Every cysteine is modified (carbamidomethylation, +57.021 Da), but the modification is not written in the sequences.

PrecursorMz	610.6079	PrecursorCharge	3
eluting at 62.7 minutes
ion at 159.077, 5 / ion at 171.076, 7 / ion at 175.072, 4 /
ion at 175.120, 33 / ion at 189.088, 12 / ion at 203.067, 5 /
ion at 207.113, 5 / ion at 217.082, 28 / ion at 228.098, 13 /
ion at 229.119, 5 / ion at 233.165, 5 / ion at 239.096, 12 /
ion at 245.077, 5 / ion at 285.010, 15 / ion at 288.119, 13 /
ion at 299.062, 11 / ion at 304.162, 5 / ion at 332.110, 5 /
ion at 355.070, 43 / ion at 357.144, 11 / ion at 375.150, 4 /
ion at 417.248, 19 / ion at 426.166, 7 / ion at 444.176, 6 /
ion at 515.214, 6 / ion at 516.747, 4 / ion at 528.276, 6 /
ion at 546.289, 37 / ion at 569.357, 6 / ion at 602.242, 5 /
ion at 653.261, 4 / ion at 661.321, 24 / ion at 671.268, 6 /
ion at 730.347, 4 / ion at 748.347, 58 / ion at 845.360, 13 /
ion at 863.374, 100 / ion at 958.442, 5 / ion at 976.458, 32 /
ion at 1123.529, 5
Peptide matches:
#1 TDASSASSFLDSDELER, probability 0.99
Mods: none | Precursor mass error: +3.1 ppm | Share of listed intensity explained: 76% | Taxon: Homo sapiens | Precursor neutral mass: 1828.802 Da | Order taken from the database: T1-D2, S5-S8
Fragment annotation: 175.120: y1; 304.162: y2; 417.248: y3; 546.289: y4; 661.321: y5; 748.347: y6; 863.374: y7; 976.458: y8; 1123.529: y9; 217.082: b2; 288.119: b3; 375.150: b4; 528.276: y4-H2O; 845.360: y7-H2O; 958.442: y8-H2O; 357.144: b4-H2O; 444.176: b5-H2O; 515.214: b6-H2O; 602.242: b7-H2O; 189.088: a2; 159.077: AS internal; 175.072: SS internal; 203.067: DS internal; 229.119: LD internal; 245.077: DE internal; 332.110: SDE internal

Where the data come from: Origin (species): Homo sapiens. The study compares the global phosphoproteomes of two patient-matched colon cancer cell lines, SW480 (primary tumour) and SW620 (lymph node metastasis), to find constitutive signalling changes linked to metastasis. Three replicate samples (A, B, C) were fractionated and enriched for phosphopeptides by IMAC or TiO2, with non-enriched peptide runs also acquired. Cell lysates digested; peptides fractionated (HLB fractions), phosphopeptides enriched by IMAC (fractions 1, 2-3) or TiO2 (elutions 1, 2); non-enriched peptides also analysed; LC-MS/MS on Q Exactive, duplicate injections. Sample details: material: cultured colon cancer cells; method: Q Exactive LC-MS/MS. Peptides were produced with trypsin as the protease. The peptide ions were fragmented by HCD.